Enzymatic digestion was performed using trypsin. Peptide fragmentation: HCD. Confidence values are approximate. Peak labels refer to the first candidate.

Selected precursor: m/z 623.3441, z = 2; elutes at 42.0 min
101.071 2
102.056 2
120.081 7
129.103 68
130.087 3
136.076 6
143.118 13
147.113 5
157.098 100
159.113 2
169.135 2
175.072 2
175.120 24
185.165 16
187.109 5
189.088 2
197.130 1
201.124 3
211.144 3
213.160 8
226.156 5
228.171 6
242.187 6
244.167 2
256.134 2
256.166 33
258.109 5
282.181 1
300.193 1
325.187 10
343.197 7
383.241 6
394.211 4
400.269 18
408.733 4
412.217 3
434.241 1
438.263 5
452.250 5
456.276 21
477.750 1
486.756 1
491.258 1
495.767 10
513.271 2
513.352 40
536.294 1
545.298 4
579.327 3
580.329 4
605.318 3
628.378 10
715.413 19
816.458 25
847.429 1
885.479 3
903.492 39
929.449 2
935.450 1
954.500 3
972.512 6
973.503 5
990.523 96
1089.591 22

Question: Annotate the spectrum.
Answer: 129.103 a1, 157.098 b1, 159.113 internal-VS-CO, 175.072 internal-SS, 175.120 y1, 187.109 internal-VS, 189.088 internal-ST, 211.144 internal-LP, 226.156 internal-PK, 228.171 a2, 256.166 b2, 325.187 b3-H2O, 343.197 b3, 383.241 y3-NH3, 400.269 y3, 408.733 y7 2+, 412.217 b4-H2O, 452.250 y8 2+, 486.756 y9-H2O 2+, 495.767 y9 2+, 513.271 b5-H2O, 513.352 y4, 536.294 b10 2+, 545.298 y10 2+, 628.378 y5, 715.413 y6, 816.458 y7, 885.479 y8-H2O, 903.492 y8, 972.512 y9-H2O, 973.503 y9-NH3, 990.523 y9, 1089.591 y10

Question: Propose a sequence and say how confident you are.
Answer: (carb)-LVSSTSDLPKR
Match confidence: 99%

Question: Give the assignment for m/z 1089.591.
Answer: Assignment for m/z 1089.591: y10, i.e. the last 10 residues (VSSTSDLPKR), charge 1+.

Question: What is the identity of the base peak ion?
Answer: Peak m/z 157.098 -> b1: the first residue (L), charge 1+.

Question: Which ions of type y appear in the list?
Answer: y1, y3, y4, y5, y6, y7, y8, y9 and y10.

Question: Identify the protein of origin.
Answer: Hydroxymethylglutaryl-CoA synthase, mitochondrial (HMGCS2, P54868), residues 438 to 448.